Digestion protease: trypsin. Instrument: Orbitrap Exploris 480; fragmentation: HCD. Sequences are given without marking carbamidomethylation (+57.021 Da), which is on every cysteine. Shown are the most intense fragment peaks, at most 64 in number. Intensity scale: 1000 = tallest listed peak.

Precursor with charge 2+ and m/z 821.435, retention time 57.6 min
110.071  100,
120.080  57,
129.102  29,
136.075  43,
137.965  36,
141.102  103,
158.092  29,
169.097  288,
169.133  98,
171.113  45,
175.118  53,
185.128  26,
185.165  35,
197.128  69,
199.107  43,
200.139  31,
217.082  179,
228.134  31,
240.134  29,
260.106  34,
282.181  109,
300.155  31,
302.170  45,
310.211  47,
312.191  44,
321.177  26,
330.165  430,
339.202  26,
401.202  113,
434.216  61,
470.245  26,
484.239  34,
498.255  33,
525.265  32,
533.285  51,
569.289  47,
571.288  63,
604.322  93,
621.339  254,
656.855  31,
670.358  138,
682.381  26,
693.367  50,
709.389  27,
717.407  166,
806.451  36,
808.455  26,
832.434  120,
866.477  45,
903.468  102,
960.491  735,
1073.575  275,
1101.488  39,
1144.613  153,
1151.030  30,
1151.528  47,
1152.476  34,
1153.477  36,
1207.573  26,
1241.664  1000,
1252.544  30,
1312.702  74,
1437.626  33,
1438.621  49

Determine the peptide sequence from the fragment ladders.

In neutral form, the 2+ precursor at m/z 821.435 has a mass of 1640.855 Da.

The y ions, taken from the C-terminus, build up from water plus a proton (19.018):
y1 175.118: +156.100 = R
y3 434.216: +259.098 = perhaps C(+57.02) + V, or M + Q (order unknown)
y4 533.285: +99.069 = V
y5 604.322: +71.037 = A
y6 717.407: +113.085 = L/I
y7 832.434: +115.027 = D
y8 903.468: +71.034 = A
y9 960.491: +57.023 = G
y10 1073.575: +113.084 = L/I
y11 1144.613: +71.038 = A
y12 1241.664: +97.051 = P
y13 1312.702: +71.038 = A
Difference between MH+ and the last y ion: 329.16 = a gap, left open

Here is the b series, read from the N-terminus and starting from a proton (1.007):
b2 217.082: +216.075 = perhaps D + T, or E + S (order unknown)
b3 330.165: +113.083 = L/I
b4 401.202: +71.037 = A
b5 498.255: +97.053 = P
b6 569.289: +71.034 = A
b7 682.381: +113.092 = L/I

From these steps alone: [gap 216.075]LAPALGADLAV[gap 259.098]R. Read L as L or I.

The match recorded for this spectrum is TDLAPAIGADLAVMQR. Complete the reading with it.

TD weighs 216.075, for the gap of 216.075.
MQ weighs 259.099, for the gap of 259.098.
The peptide's calculated mass is 1640.856 Da.

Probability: 99%
Annotated peaks: 141.102 int(AP-CO) | 158.092 y_1-NH3 | 169.097 int(AP) | 171.113 int(IG) | 175.118 y_1 | 185.128 int(LA) | 217.082 b_2 | 240.134 int(APA) | 260.106 int(MQ) | 282.181 int(LAP) | 300.155 int(DLA) | 302.170 a_3 | 330.165 b_3 | 339.202 int(PAIG) | 401.202 b_4 | 434.216 y_3 | 498.255 b_5 | 525.265 int(PAIGAD) | 533.285 y_4 | 569.289 b_6 | 604.322 y_5 | 621.339 y_12^2+ | 656.855 y_13^2+ | 682.381 b_7 | 717.407 y_6 | 832.434 y_7 | 903.468 y_8 | 960.491 y_9 | 1073.575 y_10 | 1144.613 y_11 | 1241.664 y_12 | 1312.702 y_13
Probable co-eluting peptide: TPLMQVPVLVDLNGNHLWVNCEQHYSSK (4+, m/z 820.41): 199.107 b_2 | 312.191 b_3 | 321.177 y_3 | 484.239 y_4 | 571.288 b_5 | 670.358 b_6 | 866.477 b_8 | 1152.476 y_9 | 1437.626 y_11